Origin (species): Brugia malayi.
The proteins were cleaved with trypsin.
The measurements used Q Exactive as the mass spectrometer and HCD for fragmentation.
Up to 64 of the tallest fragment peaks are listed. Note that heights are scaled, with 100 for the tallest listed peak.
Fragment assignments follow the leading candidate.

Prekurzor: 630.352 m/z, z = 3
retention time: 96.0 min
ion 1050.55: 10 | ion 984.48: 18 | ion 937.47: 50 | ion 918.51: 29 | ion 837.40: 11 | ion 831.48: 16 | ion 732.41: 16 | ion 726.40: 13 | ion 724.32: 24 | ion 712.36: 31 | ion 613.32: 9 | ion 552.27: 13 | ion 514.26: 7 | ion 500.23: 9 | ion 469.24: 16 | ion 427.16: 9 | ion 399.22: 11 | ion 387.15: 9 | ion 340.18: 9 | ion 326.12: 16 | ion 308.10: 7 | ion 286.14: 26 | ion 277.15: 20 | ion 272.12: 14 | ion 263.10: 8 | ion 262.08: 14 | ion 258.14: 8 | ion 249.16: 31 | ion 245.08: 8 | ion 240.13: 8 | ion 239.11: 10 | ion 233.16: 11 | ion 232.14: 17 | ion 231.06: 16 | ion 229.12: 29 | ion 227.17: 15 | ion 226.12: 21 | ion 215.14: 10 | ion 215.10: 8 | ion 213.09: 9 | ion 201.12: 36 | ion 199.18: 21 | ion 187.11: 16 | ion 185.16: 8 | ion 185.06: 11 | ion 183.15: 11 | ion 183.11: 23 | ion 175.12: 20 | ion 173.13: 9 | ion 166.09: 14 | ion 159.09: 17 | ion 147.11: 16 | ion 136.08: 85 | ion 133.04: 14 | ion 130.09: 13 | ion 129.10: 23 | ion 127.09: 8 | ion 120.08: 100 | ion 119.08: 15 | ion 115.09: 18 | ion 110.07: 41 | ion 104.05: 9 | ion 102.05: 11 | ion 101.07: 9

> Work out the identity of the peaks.
mz,ion
937.47,y8
110.07,H immonium
201.12,a2
712.36,y6
229.12,b2
286.14,GDL internal
129.10,y1-H2O
469.24,y8(2+)
147.11,y1
272.12,DVG internal
130.09,y1-NH3
726.40,b7
102.05,E immonium
399.22,GDLL internal
1050.55,y9
613.32,b6
101.07,Q immonium
387.15,DVGD internal
500.23,b5
258.14,y2-H2O
514.26,y4

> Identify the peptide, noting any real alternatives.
{"IDVGDLLIIPQPTHTEK": "99%"}

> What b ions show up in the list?
b2, b5, b6 and b7.

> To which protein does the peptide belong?
Bm3903 (Bm3903, A0A0H5SHN4), residues 434 to 450 (shared; other genes: 1).

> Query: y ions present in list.
y1, y4, y6, y8 and y9.

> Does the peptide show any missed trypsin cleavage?
Zero missed sites.